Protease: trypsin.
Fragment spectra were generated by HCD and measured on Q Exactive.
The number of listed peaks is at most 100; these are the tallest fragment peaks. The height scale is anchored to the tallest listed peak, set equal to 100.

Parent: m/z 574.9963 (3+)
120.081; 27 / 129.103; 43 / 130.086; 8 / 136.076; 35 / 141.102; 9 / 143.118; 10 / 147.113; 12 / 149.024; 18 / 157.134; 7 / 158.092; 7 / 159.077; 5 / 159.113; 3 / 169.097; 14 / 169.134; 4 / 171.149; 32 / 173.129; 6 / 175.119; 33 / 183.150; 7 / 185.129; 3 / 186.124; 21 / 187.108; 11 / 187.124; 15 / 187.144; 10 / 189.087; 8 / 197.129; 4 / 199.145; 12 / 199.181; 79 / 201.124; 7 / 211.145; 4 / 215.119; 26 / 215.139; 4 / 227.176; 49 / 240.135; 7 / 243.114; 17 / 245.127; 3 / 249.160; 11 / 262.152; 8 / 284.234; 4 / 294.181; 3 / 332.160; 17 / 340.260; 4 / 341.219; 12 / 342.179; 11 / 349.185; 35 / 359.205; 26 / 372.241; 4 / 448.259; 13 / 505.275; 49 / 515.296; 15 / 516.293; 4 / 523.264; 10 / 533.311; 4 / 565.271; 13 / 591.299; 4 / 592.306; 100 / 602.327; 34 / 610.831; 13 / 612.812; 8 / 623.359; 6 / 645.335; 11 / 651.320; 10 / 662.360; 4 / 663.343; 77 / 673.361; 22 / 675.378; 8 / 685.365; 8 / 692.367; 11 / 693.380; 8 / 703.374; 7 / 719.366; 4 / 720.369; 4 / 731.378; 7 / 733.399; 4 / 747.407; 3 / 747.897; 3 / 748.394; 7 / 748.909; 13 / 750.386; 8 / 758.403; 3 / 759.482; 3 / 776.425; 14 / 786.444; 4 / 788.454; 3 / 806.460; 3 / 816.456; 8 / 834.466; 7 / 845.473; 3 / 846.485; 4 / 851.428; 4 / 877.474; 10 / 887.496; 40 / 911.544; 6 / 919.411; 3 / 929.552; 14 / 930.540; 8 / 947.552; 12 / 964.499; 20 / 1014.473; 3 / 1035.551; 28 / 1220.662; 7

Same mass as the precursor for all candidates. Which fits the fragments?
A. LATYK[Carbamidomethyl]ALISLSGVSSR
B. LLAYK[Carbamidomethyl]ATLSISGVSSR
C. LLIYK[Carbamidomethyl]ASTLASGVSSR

C - LLIYK[Carbamidomethyl]ASTLASGVSSR. Matched fragment ions of the b and y series: 7 for A, 8 for B and 18 for C.

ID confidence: good
What each peak is: 136.076 immonium Y | 157.134 int LA-CO | 158.092 y1-NH3 | 159.077 int AS | 159.113 int VS-CO | 169.097 int VS-H2O | 175.119 y1 | 185.129 int LA | 187.108 int VS | 187.144 int TL-CO | 189.087 int ST | 197.129 int TL-H2O | 199.181 a2 | 215.139 int TL | 227.176 b2 | 245.127 y2-NH3 | 262.152 y2 | 332.160 y3-NH3 | 340.260 b3 | 349.185 y3 | 505.275 y5 | 533.311 int IYK[Carbamidomethyl]A | 592.306 y6 | 602.327 y12-NH3 2+ | 610.831 y12 2+ | 645.335 y7-H2O | 663.343 y7 | 692.367 y13 2+ | 748.909 y14 2+ | 759.482 b6 | 776.425 y8 | 877.474 y9 | 929.552 b8-H2O | 930.540 b8-NH3 | 947.552 b8 | 964.499 y10 | 1035.551 y11 | 1220.662 y12